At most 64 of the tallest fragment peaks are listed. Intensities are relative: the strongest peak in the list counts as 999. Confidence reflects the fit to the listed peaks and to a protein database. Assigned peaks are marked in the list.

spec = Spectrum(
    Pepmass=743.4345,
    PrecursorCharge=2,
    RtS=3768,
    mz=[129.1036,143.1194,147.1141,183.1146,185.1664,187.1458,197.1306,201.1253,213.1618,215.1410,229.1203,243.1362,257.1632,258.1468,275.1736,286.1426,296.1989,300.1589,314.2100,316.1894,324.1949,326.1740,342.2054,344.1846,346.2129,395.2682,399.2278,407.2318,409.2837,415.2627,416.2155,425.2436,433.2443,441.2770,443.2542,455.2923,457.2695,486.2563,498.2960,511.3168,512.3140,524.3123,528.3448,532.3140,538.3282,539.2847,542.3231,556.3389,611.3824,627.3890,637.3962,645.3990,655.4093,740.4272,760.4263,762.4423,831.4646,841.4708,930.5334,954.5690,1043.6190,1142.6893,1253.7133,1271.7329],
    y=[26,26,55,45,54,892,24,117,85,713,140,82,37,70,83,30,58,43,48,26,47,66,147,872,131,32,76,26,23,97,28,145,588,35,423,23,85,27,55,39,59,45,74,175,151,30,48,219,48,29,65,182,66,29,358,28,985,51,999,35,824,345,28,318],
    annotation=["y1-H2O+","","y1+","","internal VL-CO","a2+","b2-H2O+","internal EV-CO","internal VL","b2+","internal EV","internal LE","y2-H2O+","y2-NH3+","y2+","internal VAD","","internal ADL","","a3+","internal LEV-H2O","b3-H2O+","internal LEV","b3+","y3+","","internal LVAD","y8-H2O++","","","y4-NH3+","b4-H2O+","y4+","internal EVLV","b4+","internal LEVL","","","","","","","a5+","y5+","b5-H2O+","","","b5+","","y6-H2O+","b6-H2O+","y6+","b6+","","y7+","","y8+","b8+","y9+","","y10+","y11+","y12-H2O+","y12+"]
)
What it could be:
1. TLEVLVADLVSAQK	99%
Molecular formula: C66H116N16O22
Monoisotopic mass: 1484.8450 Da
Bond coverage: 12 of 13
Protein's organism: Homo sapiens
Measured neutral mass: 1484.854 Da
Residues the ladder does not order: T1-L2

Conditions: The biological material was derived from Homo sapiens. Enzyme: trypsin. These are HCD spectra.